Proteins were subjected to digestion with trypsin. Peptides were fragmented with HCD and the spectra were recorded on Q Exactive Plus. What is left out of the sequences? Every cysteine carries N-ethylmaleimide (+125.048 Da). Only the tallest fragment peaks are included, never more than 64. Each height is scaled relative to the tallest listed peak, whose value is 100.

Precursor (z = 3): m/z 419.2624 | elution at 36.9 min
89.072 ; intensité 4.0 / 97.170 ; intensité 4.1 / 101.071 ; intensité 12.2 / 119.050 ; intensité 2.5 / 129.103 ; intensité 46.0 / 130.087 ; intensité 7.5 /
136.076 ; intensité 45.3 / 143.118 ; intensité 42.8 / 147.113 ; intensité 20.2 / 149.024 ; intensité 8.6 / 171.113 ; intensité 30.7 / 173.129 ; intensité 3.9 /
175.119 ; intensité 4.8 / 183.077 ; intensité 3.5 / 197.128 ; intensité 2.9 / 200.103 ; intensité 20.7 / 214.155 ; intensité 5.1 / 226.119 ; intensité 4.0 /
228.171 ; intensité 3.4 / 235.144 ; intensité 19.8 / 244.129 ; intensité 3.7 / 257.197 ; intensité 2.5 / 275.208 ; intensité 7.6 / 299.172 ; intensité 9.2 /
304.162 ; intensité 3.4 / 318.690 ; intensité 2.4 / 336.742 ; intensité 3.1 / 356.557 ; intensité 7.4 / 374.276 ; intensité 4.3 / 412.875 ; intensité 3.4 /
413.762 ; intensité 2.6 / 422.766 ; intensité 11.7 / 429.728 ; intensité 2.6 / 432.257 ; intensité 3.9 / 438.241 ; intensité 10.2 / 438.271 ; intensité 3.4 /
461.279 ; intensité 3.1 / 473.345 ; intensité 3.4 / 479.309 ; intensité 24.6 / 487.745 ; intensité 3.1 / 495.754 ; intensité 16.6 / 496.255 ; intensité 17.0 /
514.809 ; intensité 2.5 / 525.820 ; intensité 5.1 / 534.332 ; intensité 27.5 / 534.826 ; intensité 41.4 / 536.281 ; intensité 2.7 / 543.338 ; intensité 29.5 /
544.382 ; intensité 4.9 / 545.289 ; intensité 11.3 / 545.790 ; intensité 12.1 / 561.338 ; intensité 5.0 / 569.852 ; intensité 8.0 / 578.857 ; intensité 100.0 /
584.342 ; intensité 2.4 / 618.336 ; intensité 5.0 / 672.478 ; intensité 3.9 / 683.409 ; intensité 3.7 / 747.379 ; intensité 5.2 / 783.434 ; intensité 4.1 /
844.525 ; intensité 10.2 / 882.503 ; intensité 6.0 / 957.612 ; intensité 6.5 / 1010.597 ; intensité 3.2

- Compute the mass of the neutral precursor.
  From (m/z − 1.00728) × 3 we get 1254.765 Da.

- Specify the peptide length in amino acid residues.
  A total of 12 residues.

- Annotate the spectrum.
  147.113 -> y1 +K, 275.208 -> y2 +K, 374.276 -> y3 +V, 473.345 -> y4 +V, 544.382 -> y5 +A, 672.478 -> y6 +K, 336.742 -> y6^2, 844.525 -> y8 +GD, 422.766 -> y8^2, 957.612 -> y9 +L, 479.309 -> y9^2, 543.338 -> y10^2 +Q, 578.857 -> y11^2 +A, 171.113 -> b2 +VA, 299.172 -> b3 +Q, 783.434 -> b8, 882.503 -> b9 +V, 129.103 -> y1-H2O, 130.087 -> y1-NH3, 257.197 -> y2-H2O, 413.762 -> y8-H2O^2, 534.332 -> y10-H2O^2, 534.826 -> y10-NH3^2, 569.852 -> y11-H2O^2, 143.118 -> a2, 200.103 -> int AQ, 228.171 -> int VK, 244.129 -> int DK, 101.071 -> Imm-Q

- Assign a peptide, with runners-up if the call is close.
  {"VAQLGDKAVVKK": "firm"}

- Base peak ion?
  The signal at m/z 578.857 corresponds to y11^2, namely the last 11 residues (AQLGDKAVVKK), charge 2+.

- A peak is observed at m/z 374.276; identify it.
  The ion y3 gives the peak at m/z 374.276; it corresponds to the last 3 residues (VKK), charge 1+.